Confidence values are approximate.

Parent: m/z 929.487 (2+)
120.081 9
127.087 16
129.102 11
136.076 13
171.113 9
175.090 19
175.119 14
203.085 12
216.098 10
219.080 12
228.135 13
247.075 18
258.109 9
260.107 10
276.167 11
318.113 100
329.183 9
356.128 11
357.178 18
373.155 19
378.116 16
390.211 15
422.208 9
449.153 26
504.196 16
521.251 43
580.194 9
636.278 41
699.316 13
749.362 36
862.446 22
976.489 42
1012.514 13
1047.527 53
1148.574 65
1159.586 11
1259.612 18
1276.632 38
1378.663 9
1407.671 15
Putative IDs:
#1 SGAEGGQIIENPILANFK (0.55)
#2 KDGIPATVIGIEYDPNR (0.05)
#3 another sequence or form (0.40)
Measured neutral mass: 1856.959 Da
Assigned peaks, assuming the first:
120.081 9 imm. F
127.087 16 n/a
129.102 11 y1-H2O
136.076 13 n/a
171.113 9 n/a
175.090 19 n/a
175.119 14 n/a
203.085 12 n/a
216.098 10 b3
219.080 12 n/a
228.135 13 n/a
247.075 18 n/a
258.109 9 n/a
260.107 10 n/a
276.167 11 n/a
318.113 100 n/a
329.183 9 n/a
356.128 11 n/a
357.178 18 n/a
373.155 19 n/a
378.116 16 n/a
390.211 15 n/a
422.208 9 n/a
449.153 26 n/a
504.196 16 n/a
521.251 43 n/a
580.194 9 n/a
636.278 41 n/a
699.316 13 n/a
749.362 36 n/a
862.446 22 n/a
976.489 42 n/a
1012.514 13 n/a
1047.527 53 n/a
1148.574 65 n/a
1159.586 11 n/a
1259.612 18 n/a
1276.632 38 n/a
1378.663 9 n/a
1407.671 15 n/a
Likely co-fragmented peptide: AMDMMQTANLLDMNTR, 2+, precursor 928.41. Ions: y1 175.119, b2 203.085, y2 276.167, b3 318.113, y3 390.211, b4 449.153, y4 521.251, b5 580.194, y5 636.278, y6 749.362, y7 862.446, y8 976.489, y9 1047.527, y10 1148.574, y11 1276.632, y12 1407.671

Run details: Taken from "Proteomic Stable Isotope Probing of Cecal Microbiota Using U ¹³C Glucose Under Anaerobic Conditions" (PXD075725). Experimental condition: organism: mouse cecal microbiota; treatment: 100% U-13C glucose labelling; medium: deoxygenated M9 medium with 0.3 g/L sodium thioglycolate; setting: anaerobic incubation. The protease used was trypsin. Data were collected with HCD fragmentation on Orbitrap Fusion Lumos.